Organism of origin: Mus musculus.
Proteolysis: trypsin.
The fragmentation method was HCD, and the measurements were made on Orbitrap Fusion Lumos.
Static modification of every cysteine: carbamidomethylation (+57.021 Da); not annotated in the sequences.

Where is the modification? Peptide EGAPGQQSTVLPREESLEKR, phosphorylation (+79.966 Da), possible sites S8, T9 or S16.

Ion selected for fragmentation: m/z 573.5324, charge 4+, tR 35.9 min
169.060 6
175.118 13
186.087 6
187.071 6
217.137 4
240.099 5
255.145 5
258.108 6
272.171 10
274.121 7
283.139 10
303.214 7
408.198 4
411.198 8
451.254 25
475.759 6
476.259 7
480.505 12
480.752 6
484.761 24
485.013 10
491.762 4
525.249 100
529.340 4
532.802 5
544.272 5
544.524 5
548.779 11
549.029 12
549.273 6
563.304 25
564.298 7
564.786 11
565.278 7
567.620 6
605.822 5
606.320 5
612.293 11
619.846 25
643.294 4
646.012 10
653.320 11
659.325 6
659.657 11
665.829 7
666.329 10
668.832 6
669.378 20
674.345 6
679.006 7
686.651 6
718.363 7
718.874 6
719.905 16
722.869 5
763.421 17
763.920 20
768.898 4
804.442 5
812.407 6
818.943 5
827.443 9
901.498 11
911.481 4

EGAPGQQSTVLPREES(+79.97)LEKR, with S16 as the site. Compatible with y9++ at 612.293, y10++ at 668.832 and y11++ at 718.363: S16. Not compatible: T9. Evidence: y9++ at 612.293, y10++ at 668.832 and y11++ at 718.363. Fits S16. Does not fit S8.

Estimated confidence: near certain, 99%
Marked peaks: y9-H3PO4++ 563.304 | y10-H3PO4++ 619.846 | y11-H3PO4++ 669.378 | y13-H3PO4++ isotope 763.920 | y13-H3PO4++ 763.421 | y12-H3PO4++ 719.905 | y1+ 175.118 | y9++ 612.293 | int PGQ 283.139 | y14-H3PO4++ 827.443 | int PGQQ 411.198 | y2+ 303.214 | y11++ 718.363 | b2-H2O+ 169.060 | y10++ 668.832 | b3+ 258.108 | y13++ 812.407 | b2+ 187.071 | b3-H2O+ 240.099 | y12++ 768.898